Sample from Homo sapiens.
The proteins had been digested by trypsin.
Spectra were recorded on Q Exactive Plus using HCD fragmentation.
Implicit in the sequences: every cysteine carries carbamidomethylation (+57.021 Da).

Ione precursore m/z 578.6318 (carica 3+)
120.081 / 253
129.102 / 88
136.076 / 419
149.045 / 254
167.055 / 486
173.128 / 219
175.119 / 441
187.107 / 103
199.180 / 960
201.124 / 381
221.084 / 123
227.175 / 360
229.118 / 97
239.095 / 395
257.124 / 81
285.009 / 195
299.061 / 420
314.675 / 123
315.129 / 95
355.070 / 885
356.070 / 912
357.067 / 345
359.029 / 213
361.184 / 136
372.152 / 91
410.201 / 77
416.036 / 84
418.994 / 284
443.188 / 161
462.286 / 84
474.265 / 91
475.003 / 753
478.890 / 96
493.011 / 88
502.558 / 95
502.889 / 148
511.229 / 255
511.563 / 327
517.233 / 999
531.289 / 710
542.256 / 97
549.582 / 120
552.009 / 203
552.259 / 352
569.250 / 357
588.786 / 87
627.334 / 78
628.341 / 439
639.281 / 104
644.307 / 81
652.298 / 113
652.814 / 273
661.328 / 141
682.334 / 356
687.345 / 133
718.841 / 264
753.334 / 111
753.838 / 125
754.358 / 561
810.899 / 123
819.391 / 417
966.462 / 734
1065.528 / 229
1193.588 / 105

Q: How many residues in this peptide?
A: The peptide has 14 residues.

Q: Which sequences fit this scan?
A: LLAN[+0.9840]QQVFHISCFR (almost certain, 98%)

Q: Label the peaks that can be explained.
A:
Imm-F 120.081
y1 175.119
a2 199.180
b2 227.175
AN[+0.9840]Q internal 315.129
N[+0.9840]QQ internal 372.152
y6 2+ 410.201
AN[+0.9840]QQ internal 443.188
y4 569.250
y9-NH3 2+ 588.786
y10-NH3 2+ 652.814
y10 2+ 661.328
y5 682.334
y11 2+ 718.841
y12 2+ 754.358
y13 2+ 810.899
y6 819.391
y7 966.462
y8 1065.528
y9 1193.588